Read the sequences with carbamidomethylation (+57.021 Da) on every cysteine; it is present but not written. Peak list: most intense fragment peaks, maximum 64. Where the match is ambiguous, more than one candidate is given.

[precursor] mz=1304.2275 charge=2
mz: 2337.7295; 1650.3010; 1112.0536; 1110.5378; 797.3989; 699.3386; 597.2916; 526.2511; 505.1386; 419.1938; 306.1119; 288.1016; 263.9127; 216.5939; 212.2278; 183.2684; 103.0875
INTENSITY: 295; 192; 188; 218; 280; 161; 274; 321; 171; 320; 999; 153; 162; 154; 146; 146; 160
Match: GTM[+15.9949]IVGAATGGILLLLDVVSLAYESK
Confidence in the match: 0.60
Explained peaks:
| m/z | ion |
|---|---|
| 526.25 | y4 |
| 597.29 | y5 |
| 797.40 | y7 |
| 306.11 | b3 |
| 419.19 | b4 |
| 288.10 | b3-18 |
| 699.34 | b8-18 |

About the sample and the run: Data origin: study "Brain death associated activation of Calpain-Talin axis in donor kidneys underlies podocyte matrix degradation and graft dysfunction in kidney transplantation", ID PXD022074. The sample material stems from Homo sapiens. Sample details: run type: fraction series; material: kidney cortex biopsy, pooled; fraction: gel slice 16. Enzyme used for proteolysis: trypsin. Mass spectrometer used: Q Exactive HF.